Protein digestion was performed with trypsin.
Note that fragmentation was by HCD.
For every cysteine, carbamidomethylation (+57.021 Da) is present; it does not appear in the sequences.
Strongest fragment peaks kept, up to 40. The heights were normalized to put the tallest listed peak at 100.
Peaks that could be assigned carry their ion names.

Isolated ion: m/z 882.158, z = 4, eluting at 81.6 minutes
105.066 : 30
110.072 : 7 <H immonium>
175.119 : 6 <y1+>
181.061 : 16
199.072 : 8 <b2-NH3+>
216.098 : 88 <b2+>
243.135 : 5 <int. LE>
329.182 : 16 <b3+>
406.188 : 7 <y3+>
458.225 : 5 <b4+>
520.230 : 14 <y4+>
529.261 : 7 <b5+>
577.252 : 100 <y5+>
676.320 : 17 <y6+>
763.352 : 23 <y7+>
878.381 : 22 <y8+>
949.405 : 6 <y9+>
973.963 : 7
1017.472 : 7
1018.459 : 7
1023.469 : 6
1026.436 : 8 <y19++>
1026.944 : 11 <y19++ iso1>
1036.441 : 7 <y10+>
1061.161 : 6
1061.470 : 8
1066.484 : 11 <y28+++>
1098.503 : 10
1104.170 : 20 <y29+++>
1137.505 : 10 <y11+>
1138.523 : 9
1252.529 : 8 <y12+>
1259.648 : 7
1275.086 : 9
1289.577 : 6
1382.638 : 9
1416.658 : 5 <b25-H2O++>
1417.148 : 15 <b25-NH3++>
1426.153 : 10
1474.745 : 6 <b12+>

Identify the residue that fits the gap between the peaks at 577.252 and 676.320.
For a gap of 99.068, the match is valine (V), with residue mass 99.068.

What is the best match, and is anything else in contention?
- SQLEAIFLRDWDSPYSHDLDTSADSVGNACR (confidence 0.99)